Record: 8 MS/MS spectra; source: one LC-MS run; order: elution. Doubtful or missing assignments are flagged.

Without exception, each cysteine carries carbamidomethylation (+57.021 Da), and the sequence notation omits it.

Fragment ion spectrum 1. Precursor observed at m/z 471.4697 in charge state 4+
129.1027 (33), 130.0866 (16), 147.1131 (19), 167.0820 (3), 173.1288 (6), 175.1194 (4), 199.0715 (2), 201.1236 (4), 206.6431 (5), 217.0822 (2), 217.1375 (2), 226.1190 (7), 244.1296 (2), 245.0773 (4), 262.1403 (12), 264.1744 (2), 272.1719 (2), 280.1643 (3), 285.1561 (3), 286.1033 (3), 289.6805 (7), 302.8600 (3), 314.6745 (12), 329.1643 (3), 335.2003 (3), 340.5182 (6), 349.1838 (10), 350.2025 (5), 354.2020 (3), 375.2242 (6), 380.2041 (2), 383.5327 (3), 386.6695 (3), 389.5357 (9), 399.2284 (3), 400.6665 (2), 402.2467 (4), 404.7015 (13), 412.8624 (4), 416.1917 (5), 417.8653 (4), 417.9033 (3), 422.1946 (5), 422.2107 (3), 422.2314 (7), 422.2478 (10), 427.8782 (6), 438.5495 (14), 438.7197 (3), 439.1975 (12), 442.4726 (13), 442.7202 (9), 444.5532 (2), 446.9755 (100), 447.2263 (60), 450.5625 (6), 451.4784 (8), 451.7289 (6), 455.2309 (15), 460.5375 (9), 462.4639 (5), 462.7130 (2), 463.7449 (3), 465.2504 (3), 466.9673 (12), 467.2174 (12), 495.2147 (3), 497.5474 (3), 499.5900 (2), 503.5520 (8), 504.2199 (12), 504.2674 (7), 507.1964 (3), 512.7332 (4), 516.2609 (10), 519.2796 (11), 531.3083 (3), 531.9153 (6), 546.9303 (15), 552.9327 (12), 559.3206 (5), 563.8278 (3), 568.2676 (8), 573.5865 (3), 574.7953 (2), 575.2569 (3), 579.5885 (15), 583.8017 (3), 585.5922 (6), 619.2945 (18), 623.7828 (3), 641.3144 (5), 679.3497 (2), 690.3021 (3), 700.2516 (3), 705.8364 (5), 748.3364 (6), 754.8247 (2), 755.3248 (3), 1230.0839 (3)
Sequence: VRRPS[Phospho]ESDKEDELDK (95%)
Mods: phosphorylation on S5
Bond coverage: 8 of 14
Protein's organism: Homo sapiens
Observed mass: 1881.850 Da
Annotated peaks:
m/z 446.9755: p-H3PO4++++
m/z 447.2263: p-H3PO4++++ M+1
m/z 129.1027: y1-H2O+
m/z 147.1131: y1+
m/z 619.2945: y5+
m/z 130.0866: y1-NH3+
m/z 455.2309: b8-H3PO4++
m/z 579.5885: b14+++
m/z 466.9673: p-H2O++++
m/z 504.2199: b8++
m/z 262.1403: y2+
m/z 467.2174: p-NH3++++
m/z 519.2796: b9-H3PO4++
m/z 460.5375: b11+++
m/z 568.2676: b9++
m/z 503.5520: b12+++
m/z 504.2674: y4+
m/z 289.6805: b5-H3PO4++
m/z 375.2242: y3+
m/z 748.3364: y6+
m/z 206.6431: b3++
m/z 422.1946: b10+++
m/z 705.8364: b12-H3PO4++
m/z 641.3144: b11-H3PO4++
m/z 245.0773: internal ED
m/z 438.7197: y7++
m/z 690.3021: b11++
m/z 623.7828: b10-H2O++
m/z 495.2147: b8-H2O++
m/z 354.2020: b6-H3PO4++
m/z 583.8017: b10-H3PO4++
m/z 755.3248: b12++ M+1
m/z 244.1296: y2-H2O+
m/z 199.0715: internal ES-H2O
m/z 217.0822: internal ES
m/z 754.8247: b12++

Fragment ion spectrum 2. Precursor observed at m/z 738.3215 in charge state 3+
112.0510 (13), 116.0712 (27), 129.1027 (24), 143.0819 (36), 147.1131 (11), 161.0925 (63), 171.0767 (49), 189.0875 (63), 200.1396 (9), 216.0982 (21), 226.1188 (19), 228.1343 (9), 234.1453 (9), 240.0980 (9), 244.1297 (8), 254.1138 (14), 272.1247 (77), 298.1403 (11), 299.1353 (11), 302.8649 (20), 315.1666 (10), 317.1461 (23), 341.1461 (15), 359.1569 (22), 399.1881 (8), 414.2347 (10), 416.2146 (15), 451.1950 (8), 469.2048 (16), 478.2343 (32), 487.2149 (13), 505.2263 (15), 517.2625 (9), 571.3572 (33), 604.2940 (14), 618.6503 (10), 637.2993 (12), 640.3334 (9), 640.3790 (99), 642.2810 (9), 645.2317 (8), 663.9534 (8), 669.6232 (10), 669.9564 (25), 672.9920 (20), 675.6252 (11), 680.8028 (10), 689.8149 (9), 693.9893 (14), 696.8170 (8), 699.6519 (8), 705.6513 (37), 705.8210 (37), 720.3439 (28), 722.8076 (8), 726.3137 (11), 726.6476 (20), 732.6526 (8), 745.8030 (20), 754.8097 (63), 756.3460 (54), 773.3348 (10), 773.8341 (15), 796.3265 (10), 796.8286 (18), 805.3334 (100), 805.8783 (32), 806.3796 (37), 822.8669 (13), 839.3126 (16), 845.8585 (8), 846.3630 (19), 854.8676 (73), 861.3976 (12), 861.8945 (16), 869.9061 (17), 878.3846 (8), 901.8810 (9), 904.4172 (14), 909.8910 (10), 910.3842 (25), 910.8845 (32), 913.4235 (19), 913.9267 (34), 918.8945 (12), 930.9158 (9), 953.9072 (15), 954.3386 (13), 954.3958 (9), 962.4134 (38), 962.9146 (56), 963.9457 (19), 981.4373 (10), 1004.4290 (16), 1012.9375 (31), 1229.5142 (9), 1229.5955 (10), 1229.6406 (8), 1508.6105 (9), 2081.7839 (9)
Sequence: STTSQVTPAEEKDGHS[Phospho]PM[Oxidation]SK (99%)
Mods: phosphorylation on S16 and oxidation on M18
Bond coverage: 12 of 19
Protein's organism: Homo sapiens
Observed mass: 2211.943 Da
Annotated peaks:
m/z 805.3334: y14++
m/z 272.1247: b3-H2O+
m/z 854.8676: y15++
m/z 754.8097: y13++
m/z 189.0875: b2+
m/z 161.0925: a2+
m/z 962.9146: y17++ M+1
m/z 756.3460: y14-H3PO4++
m/z 171.0767: b2-H2O+
m/z 962.4134: y17++
m/z 705.8210: y13-H3PO4++
m/z 806.3796: y15-H3PO4++ M+1
m/z 913.9267: y17-H3PO4++ M+1
m/z 805.8783: y15-H3PO4++
m/z 478.2343: y4+
m/z 910.8845: y16-NH3++ M+1
m/z 1012.9375: y18++
m/z 910.3842: y16-NH3++
m/z 129.1027: y1-H2O+
m/z 317.1461: internal TSQ
m/z 359.1569: b4-H2O+
m/z 216.0982: internal SQ
m/z 745.8030: y13-H2O++
m/z 913.4235: y17-H3PO4++
m/z 963.9457: y18-H3PO4++
m/z 796.8286: y14-H2O++ M+1
m/z 869.9061: y16-H3PO4++
m/z 1004.4290: y18-NH3++
m/z 839.3126: y7+
m/z 416.2146: internal TSQV
m/z 953.9072: y17-NH3++
m/z 505.2263: b5+
m/z 773.8341: y14-CH4SO++ M+1
m/z 604.2940: b6+
m/z 487.2149: b5-H2O+
m/z 954.3386: y8+
m/z 822.8669: y15-CH4SO++
m/z 918.8945: y16++
m/z 675.6252: y18+++
m/z 147.1131: y1+
m/z 299.1353: internal TSQ-H2O
m/z 298.1403: internal PAE
m/z 773.3348: y14-CH4SO++
m/z 909.8910: y16-H2O++
m/z 796.3265: y14-H2O++
m/z 315.1666: internal SQV
m/z 414.2347: y4-CH4SO+
m/z 234.1453: y2+
m/z 200.1396: internal QV-CO
m/z 228.1343: internal QV
m/z 1508.6105: y13+
m/z 645.2317: y5+
m/z 722.8076: y13-CH4SO++
m/z 244.1297: internal KD
m/z 399.1881: internal TPAE
m/z 845.8585: y15-H2O++

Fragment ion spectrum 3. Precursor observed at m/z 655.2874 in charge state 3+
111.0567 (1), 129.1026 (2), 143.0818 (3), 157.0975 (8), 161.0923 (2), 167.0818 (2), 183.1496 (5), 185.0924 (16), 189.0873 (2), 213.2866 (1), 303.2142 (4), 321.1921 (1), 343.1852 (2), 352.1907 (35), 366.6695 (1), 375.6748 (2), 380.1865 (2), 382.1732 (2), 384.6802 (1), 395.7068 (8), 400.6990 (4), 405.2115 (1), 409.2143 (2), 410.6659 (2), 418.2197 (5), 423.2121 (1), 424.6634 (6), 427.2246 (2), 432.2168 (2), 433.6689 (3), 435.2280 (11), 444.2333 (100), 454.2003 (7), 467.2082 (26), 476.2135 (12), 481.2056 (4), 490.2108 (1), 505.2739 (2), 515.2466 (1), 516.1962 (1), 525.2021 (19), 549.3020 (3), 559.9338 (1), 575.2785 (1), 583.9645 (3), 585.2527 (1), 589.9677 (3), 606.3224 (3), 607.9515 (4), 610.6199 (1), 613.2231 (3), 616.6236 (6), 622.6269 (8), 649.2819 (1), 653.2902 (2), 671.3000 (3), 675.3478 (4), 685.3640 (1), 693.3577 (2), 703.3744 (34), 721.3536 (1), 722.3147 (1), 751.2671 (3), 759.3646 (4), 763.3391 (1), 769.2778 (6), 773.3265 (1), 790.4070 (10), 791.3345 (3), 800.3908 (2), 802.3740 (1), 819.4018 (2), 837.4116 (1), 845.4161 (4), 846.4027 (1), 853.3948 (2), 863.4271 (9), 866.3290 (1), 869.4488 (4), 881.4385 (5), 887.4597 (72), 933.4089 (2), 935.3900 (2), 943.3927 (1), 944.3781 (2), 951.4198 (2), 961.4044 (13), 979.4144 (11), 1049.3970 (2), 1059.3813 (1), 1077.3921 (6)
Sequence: TSS[Phospho]KESS[Phospho]PIPSPTSDRK (50%) / TSS[Phospho]KES[Phospho]SPIPSPTSDRK (20%) / T[Phospho]SSKESS[Phospho]PIPSPTSDRK (10%) / TSSKES[Phospho]S[Phospho]PIPSPTSDRK (5%)
The peaks do not settle the modification site.
Protein's organism: Homo sapiens
Observed mass: 1962.840 Da
Annotated peaks under the best match:
m/z 444.2333: y8++
m/z 887.4597: y8+
m/z 352.1907: y6++
m/z 703.3744: y6+
m/z 185.0924: internal PS
m/z 435.2280: y8-H2O++
m/z 979.4144: b9-H3PO4+
m/z 790.4070: y7+
m/z 157.0975: internal PS-CO
m/z 622.6269: p-H3PO4+++
m/z 395.7068: y7++
m/z 1077.3921: b9+
m/z 769.2778: b7-H3PO4+
m/z 303.2142: y2+
m/z 869.4488: y8-H2O+
m/z 549.3020: y10++
m/z 606.3224: y5+
m/z 433.6689: b8-H3PO4++
m/z 613.2231: b5+
m/z 505.2739: y4+
m/z 189.0873: b2+
m/z 167.0818: internal PS-H2O
m/z 129.1026: y1-H2O+
m/z 1049.3970: a9+
m/z 343.1852: y6-H2O++
m/z 161.0923: a2+
m/z 490.2108: b9-H3PO4++
m/z 685.3640: y6-H2O+
m/z 515.2466: b5-H3PO4+
m/z 866.3290: b8-H3PO4+
m/z 1059.3813: b9-H2O+
m/z 649.2819: p-H2O+++
m/z 585.2527: internal PSPTSD

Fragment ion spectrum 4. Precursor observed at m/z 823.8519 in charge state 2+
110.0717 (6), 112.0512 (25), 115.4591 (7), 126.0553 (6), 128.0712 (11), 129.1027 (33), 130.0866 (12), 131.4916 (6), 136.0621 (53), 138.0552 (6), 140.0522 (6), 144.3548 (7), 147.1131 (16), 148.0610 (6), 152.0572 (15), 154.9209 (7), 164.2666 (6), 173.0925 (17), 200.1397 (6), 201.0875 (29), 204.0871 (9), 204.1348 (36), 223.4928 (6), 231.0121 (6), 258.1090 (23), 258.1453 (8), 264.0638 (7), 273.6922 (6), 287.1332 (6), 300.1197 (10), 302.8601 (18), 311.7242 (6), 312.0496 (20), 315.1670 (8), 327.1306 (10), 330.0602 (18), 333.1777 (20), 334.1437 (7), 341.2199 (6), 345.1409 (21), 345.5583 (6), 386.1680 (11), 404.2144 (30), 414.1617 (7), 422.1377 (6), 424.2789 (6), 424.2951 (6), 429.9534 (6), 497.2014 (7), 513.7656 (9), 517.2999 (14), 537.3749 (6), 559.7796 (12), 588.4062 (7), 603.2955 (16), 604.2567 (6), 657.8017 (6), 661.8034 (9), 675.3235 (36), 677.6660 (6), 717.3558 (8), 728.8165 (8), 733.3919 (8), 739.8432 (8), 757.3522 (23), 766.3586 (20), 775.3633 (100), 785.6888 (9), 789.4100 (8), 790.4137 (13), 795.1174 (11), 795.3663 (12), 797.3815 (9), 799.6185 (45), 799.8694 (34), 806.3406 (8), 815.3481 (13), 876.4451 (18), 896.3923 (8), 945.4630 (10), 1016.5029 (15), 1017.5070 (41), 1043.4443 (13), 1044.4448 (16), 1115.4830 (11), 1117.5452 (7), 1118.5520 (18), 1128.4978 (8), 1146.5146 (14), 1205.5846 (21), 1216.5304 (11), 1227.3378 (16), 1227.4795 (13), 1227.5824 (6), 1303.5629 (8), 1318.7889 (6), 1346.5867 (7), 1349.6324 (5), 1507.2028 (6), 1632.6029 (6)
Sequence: AEGSSTAS[Phospho]SGSQLAEGK (98%)
Mods: phosphorylation on S8
Bond coverage: 11 of 16
Protein's organism: Homo sapiens
Observed mass: 1645.689 Da
Annotated peaks:
m/z 204.1348: y2+
m/z 129.1027: y1-H2O+
m/z 404.2144: y4+
m/z 201.0875: b2+
m/z 258.1090: b3+
m/z 345.1409: b4+
m/z 333.1777: y3+
m/z 876.4451: y9+
m/z 173.0925: a2+
m/z 1044.4448: y10+ M+1
m/z 147.1131: y1+
m/z 1016.5029: y11-H3PO4+
m/z 517.2999: y5+
m/z 1043.4443: y10+
m/z 130.0866: y1-NH3+
m/z 327.1306: b4-H2O+
m/z 945.4630: y10-H3PO4+
m/z 315.1670: y3-H2O+
m/z 789.4100: y8+
m/z 414.1617: b5-H2O+
m/z 1117.5452: y12-H3PO4+
m/z 604.2567: b7+

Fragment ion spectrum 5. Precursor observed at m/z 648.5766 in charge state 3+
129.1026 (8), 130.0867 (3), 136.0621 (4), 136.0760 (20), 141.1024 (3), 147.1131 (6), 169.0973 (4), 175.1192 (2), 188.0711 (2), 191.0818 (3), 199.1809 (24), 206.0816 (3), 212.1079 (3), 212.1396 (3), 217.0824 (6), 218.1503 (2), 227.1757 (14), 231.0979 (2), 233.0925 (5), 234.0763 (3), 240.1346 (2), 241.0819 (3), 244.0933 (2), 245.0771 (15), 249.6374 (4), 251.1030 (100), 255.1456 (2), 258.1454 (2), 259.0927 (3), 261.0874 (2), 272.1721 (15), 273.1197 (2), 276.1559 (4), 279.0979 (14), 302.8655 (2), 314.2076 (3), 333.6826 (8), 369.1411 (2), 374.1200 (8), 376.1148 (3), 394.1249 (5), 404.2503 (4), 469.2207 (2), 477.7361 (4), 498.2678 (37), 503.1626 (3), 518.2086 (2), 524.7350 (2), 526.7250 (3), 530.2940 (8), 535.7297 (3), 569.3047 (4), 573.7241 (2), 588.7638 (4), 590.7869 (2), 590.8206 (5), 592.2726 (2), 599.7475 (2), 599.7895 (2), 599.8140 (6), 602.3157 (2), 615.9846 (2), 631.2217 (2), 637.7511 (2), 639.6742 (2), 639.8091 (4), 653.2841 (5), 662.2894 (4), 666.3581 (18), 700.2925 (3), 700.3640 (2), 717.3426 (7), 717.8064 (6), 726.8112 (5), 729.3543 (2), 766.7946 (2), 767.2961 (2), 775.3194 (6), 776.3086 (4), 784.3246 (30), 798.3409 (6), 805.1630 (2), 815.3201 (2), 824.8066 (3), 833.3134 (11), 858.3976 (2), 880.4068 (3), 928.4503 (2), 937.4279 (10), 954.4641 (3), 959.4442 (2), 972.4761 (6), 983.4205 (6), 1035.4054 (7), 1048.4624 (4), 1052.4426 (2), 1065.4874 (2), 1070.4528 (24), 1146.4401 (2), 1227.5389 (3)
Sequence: DYDEEEQGYDS[Phospho]EKEK (99%)
Mods: phosphorylation on S11
Bond coverage: 8 of 14
Protein's organism: Homo sapiens
Observed mass: 1942.708 Da
Annotated peaks:
m/z 251.1030: a2+
m/z 784.3246: y13-H3PO4++
m/z 136.0760: immonium Y
m/z 245.0771: internal DE
m/z 279.0979: b2+
m/z 833.3134: y13++
m/z 937.4279: y8-H3PO4+
m/z 374.1200: internal DEE
m/z 129.1026: y1-H2O+
m/z 717.3426: y6-H3PO4+
m/z 1035.4054: y8+
m/z 217.0824: internal DE-CO
m/z 147.1131: y1+
m/z 394.1249: b3+
m/z 726.8112: y12-H3PO4++
m/z 662.2894: y11-H3PO4++
m/z 404.2503: y3+
m/z 276.1559: y2+
m/z 503.1626: internal DEEE
m/z 241.0819: internal EE-H2O
m/z 259.0927: internal EE
m/z 824.8066: y13-NH3++
m/z 130.0867: y1-NH3+
m/z 880.4068: y7-H3PO4+
m/z 700.2925: y5+
m/z 376.1148: b3-H2O+
m/z 261.0874: b2-H2O+
m/z 767.2961: y12-H2O++ M+1
m/z 1146.4401: y9-NH3+
m/z 602.3157: y5-H3PO4+
m/z 518.2086: y8++
m/z 573.7241: y9-NH3++
m/z 815.3201: y6+
m/z 258.1454: y2-H2O+
m/z 1065.4874: y9-H3PO4+
m/z 231.0979: internal EE-CO
m/z 766.7946: y12-H2O++
m/z 637.7511: y10-H2O++
m/z 469.2207: y8-H3PO4++

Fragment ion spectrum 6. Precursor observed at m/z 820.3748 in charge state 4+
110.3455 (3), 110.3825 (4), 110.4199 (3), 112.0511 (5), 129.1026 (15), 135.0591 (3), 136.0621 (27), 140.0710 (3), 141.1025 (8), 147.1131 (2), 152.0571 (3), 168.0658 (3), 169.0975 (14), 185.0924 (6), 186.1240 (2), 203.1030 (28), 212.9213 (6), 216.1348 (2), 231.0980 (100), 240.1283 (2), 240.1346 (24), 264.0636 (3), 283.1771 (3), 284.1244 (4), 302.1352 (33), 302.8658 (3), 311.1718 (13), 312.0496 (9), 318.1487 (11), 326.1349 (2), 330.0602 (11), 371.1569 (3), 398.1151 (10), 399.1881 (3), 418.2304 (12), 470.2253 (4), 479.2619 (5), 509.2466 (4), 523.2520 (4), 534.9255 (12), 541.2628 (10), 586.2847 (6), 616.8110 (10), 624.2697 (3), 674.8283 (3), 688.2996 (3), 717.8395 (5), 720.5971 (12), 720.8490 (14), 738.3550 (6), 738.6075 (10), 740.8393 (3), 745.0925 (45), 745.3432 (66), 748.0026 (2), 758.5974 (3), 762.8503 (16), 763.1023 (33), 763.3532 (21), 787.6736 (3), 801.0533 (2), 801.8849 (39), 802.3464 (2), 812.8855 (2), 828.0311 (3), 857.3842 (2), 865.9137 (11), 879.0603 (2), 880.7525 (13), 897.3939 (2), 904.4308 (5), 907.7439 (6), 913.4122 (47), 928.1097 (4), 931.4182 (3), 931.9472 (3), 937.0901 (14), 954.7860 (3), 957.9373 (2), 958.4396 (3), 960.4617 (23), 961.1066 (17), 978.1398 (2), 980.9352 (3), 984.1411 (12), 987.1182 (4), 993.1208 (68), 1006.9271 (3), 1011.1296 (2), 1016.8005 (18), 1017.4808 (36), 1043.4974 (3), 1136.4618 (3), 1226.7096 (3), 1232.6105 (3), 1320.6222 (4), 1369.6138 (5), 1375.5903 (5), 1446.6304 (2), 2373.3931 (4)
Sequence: TEAPAAPAAQETKS[Phospho]DGAPASDSKPGSSEAAPSSK (90%)
Mods: phosphorylation on S14
Bond coverage: 15 of 33
Protein's organism: Homo sapiens
Observed mass: 3277.470 Da
Annotated peaks:
m/z 231.0980: b2+
m/z 993.1208: y31+++
m/z 745.3432: y31++++ M+1
m/z 913.4122: y28+++
m/z 745.0925: y31++++
m/z 801.8849: y17++
m/z 1017.4808: y11+
m/z 302.1352: b3+
m/z 763.1023: y32++++ M+1
m/z 203.1030: a2+
m/z 240.1346: internal APA
m/z 763.3532: y32++++ M+2
m/z 1016.8005: y32+++
m/z 762.8503: y32++++
m/z 129.1026: y1-H2O+
m/z 937.0901: y29+++
m/z 169.0975: internal AP
m/z 311.1718: internal APAA
m/z 534.9255: y17+++
m/z 418.2304: y4+
m/z 865.9137: y19++
m/z 616.8110: y13++
m/z 541.2628: b6+
m/z 141.1025: internal AP-CO
m/z 586.2847: internal PASDSK
m/z 185.0924: internal PS
m/z 1369.6138: y28++
m/z 717.8395: y15++
m/z 479.2619: internal PAAPAA
m/z 284.1244: b3-H2O+
m/z 523.2520: b6-H2O+
m/z 509.2466: y11++
m/z 1320.6222: y28-H3PO4++
m/z 470.2253: b5+
m/z 283.1771: internal KPG
m/z 958.4396: y21-H3PO4++ M+1
m/z 371.1569: internal PASD
m/z 399.1881: b4+
m/z 1232.6105: y13+
m/z 1006.9271: y21++
m/z 857.3842: y26+++
m/z 957.9373: y21-H3PO4++
m/z 748.0026: y23+++
m/z 216.1348: y2-H2O+
m/z 147.1131: y1+

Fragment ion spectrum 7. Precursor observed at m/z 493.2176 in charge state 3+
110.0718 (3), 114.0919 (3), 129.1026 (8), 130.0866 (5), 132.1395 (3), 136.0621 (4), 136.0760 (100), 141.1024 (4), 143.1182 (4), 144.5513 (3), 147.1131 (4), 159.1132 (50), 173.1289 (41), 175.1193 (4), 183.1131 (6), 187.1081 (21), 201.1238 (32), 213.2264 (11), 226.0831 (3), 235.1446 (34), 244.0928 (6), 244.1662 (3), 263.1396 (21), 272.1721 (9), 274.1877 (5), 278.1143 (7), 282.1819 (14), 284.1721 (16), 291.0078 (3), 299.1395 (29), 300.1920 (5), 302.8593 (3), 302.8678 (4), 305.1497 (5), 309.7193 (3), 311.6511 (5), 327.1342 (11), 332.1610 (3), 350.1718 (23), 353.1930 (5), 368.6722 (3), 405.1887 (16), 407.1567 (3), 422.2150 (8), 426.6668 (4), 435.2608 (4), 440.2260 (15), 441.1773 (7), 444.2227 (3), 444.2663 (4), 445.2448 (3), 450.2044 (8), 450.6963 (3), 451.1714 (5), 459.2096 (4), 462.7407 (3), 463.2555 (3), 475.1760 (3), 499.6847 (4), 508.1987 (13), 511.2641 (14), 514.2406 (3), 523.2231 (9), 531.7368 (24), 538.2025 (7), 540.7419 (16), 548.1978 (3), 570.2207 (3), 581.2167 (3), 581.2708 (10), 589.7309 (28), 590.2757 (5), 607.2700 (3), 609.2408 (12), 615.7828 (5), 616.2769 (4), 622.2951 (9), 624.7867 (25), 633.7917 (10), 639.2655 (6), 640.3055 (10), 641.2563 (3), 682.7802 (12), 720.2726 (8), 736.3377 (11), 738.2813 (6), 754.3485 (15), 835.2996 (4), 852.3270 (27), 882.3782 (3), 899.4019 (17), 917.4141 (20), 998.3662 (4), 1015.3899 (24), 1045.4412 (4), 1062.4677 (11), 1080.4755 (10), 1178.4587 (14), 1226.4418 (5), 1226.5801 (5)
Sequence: ISVYYNEASS[Phospho]HK (98%)
Mods: phosphorylation on S10
Bond coverage: 11 of 11
Protein's organism: Homo sapiens
Observed mass: 1476.631 Da
Annotated peaks:
m/z 136.0760: immonium Y
m/z 159.1132: internal SV-CO
m/z 173.1289: a2+
m/z 235.1446: internal VY-CO
m/z 201.1238: b2+
m/z 299.1395: internal YY-CO
m/z 589.7309: y9++
m/z 852.3270: y7+
m/z 1015.3899: y8+
m/z 350.1718: internal SVY
m/z 263.1396: internal VY
m/z 187.1081: internal SV
m/z 917.4141: y8-H3PO4+
m/z 284.1721: y2+
m/z 540.7419: y9-H3PO4++
m/z 440.2260: y4-H3PO4+
m/z 754.3485: y7-H3PO4+
m/z 511.2641: y5-H3PO4+
m/z 1178.4587: y9+
m/z 282.1819: b3-H2O+
m/z 508.1987: y8++
m/z 609.2408: y5+
m/z 682.7802: y11++
m/z 327.1342: internal YY
m/z 640.3055: y6-H3PO4+
m/z 633.7917: y11-H3PO4++
m/z 1080.4755: y9-H3PO4+
m/z 720.2726: y6-H2O+
m/z 129.1026: y1-H2O+
m/z 441.1773: internal YYN
m/z 278.1143: internal YN
m/z 538.2025: y4+
m/z 244.0928: internal NE
m/z 738.2813: y6+
m/z 639.2655: y10++
m/z 183.1131: b2-H2O+
m/z 451.1714: y3+
m/z 353.1930: y3-H3PO4+
m/z 590.2757: y10-H3PO4++
m/z 130.0866: y1-NH3+
m/z 300.1920: b3+
m/z 459.2096: y8-H3PO4++
m/z 435.2608: a4+
m/z 499.6847: y8-NH3++
m/z 426.6668: y7++
m/z 998.3662: y8-NH3+
m/z 835.2996: y7-NH3+
m/z 147.1131: y1+
m/z 570.2207: internal YYNE
m/z 332.1610: internal SVY-H2O
m/z 581.2167: y9-NH3++
m/z 463.2555: b4+
m/z 445.2448: b4-H2O+
m/z 226.0831: internal NE-H2O
m/z 407.1567: internal YNE
m/z 110.0718: immonium H

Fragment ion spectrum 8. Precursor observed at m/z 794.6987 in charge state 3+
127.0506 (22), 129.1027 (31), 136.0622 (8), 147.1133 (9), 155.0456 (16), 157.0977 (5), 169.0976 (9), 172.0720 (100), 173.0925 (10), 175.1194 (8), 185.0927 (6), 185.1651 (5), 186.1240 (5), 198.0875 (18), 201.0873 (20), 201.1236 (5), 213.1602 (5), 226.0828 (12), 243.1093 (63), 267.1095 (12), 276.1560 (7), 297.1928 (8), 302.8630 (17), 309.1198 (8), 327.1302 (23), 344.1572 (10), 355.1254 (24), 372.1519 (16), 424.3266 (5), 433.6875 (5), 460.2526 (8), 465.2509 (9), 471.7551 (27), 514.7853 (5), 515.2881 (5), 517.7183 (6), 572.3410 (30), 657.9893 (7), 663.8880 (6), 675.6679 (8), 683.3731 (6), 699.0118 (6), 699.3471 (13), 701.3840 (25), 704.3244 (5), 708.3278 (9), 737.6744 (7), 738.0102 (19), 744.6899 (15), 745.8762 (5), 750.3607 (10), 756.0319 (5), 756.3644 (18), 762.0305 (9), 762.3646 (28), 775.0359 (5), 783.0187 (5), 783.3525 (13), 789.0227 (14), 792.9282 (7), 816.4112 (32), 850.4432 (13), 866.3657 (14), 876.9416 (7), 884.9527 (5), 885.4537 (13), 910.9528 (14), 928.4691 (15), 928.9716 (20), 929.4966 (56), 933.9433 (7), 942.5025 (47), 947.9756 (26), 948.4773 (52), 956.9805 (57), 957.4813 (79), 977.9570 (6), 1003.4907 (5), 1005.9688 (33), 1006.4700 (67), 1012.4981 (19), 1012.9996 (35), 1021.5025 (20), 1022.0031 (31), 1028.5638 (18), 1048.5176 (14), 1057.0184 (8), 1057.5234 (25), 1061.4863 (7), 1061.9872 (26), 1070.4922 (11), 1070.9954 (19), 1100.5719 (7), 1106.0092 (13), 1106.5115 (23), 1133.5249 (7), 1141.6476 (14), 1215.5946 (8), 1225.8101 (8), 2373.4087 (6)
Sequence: GNAEGSS[Phospho]DEEGKLVIDEPAKEK (98%)
Mods: phosphorylation on S7
Bond coverage: 15 of 21
Protein's organism: Homo sapiens
Observed mass: 2381.074 Da
Annotated peaks:
m/z 172.0720: b2+
m/z 957.4813: y18-H3PO4++ M+1
m/z 1006.4700: y18++ M+1
m/z 243.1093: b3+
m/z 956.9805: y18-H3PO4++
m/z 929.4966: y8+
m/z 1005.9688: y18++
m/z 816.4112: y7+
m/z 1022.0031: y19-H3PO4++ M+1
m/z 129.1027: y1-H2O+
m/z 572.3410: y5+
m/z 701.3840: y6+
m/z 355.1254: b4-NH3+
m/z 1106.5115: y20++ M+1
m/z 201.0873: internal AE
m/z 1021.5025: y19-H3PO4++
m/z 928.9716: y17-H3PO4++ M+1
m/z 1070.9954: y19++ M+1
m/z 1028.5638: y9+
m/z 155.0456: b2-NH3+
m/z 372.1519: b4+
m/z 928.4691: y17-H3PO4++
m/z 1141.6476: y10+
m/z 789.0227: p-NH3+++
m/z 850.4432: y15++
m/z 1106.0092: y20++
m/z 226.0828: b3-NH3+
m/z 1070.4922: y19++
m/z 173.0925: internal AE-CO
m/z 344.1572: a4+
m/z 465.2509: y8++
m/z 762.0305: p-H3PO4+++
m/z 169.0976: internal PA
m/z 147.1133: y1+
m/z 1057.0184: y20-H3PO4++
m/z 297.1928: internal PAK
m/z 1061.4863: y19-H2O++
m/z 737.6744: y20+++
m/z 933.9433: y16++
m/z 792.9282: y14++
m/z 276.1560: y2+
m/z 663.8880: y12++
m/z 683.3731: y6-H2O+
m/z 515.2881: y9++ M+1
m/z 213.1602: internal LV
m/z 186.1240: internal GK
m/z 514.7853: y9++
m/z 884.9527: y16-H3PO4++
m/z 185.1651: internal LV-CO

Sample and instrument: Material from Homo sapiens was analysed. Postmortem brain regions affected in the limbic stage of Alzheimer's disease (Braak III-IV) were compared with control brains by global proteomics, acetylation stoichiometry and phosphoproteomics. The regions are total hippocampus, CA1, entorhinal cortex and perirhinal cortex. Only 7 runs are deposited here, all from Alzheimer's disease tissue, mostly phosphoproteome runs. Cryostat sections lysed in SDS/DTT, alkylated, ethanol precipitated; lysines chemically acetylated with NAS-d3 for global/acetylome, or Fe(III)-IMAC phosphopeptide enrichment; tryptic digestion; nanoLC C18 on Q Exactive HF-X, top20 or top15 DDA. Sample conditions: material: brain tissue, entorhinal cortex; clinical group: Alzheimer's disease (Braak stage III-IV); extract: Fe(III)-IMAC phosphopeptide enrichment. Protease for the digest: trypsin. Ions fragmented via HCD.